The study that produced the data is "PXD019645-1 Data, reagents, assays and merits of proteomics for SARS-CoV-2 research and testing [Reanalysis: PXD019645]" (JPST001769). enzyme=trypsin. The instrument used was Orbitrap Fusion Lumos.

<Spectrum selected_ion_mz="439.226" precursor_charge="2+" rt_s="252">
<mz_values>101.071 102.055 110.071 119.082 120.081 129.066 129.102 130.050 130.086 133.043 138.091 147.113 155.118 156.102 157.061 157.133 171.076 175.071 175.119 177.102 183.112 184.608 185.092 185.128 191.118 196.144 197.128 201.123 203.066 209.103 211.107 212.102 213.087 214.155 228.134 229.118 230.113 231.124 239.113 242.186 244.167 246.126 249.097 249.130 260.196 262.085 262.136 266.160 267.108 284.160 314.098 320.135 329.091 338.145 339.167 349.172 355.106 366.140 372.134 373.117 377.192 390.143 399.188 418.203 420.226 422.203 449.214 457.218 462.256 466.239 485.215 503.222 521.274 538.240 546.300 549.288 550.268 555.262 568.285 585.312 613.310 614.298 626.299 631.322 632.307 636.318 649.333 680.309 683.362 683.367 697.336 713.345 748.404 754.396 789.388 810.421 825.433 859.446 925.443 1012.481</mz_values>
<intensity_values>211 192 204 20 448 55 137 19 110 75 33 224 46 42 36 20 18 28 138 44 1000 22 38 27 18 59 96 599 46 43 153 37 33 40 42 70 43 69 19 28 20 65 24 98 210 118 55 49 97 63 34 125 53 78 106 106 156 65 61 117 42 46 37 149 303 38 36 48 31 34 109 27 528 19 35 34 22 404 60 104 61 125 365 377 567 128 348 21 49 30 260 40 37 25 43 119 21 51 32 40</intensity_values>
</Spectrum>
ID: EVQTC[+57.0215]LK
How sure: 99%
Chemical formula: C36H64N10O13S; Share of listed intensity explained: 39%; Bonds covered: 6 of 6; Neutral mass: 876.437 Da; Order not shown by the fragments: none
Fragment matches: imm Q 101.07 | a1 102.06 | y1-H2O 129.10 | y1-NH3 130.09 | imm C(cam) 133.04 | y1 147.11 | a2 201.12 | b2-H2O 211.11 | b2 229.12 | y2-H2O 242.19 | y2 260.20 | b3-H2O 339.17 | int(QTC[+57.0215]-H2O) 372.13 | int(QTC[+57.0215]) 390.14 | y3 420.23 | y4 521.27 | y5-H2O 631.32 | y5-NH3 632.31 | y5 649.33 | y6 748.40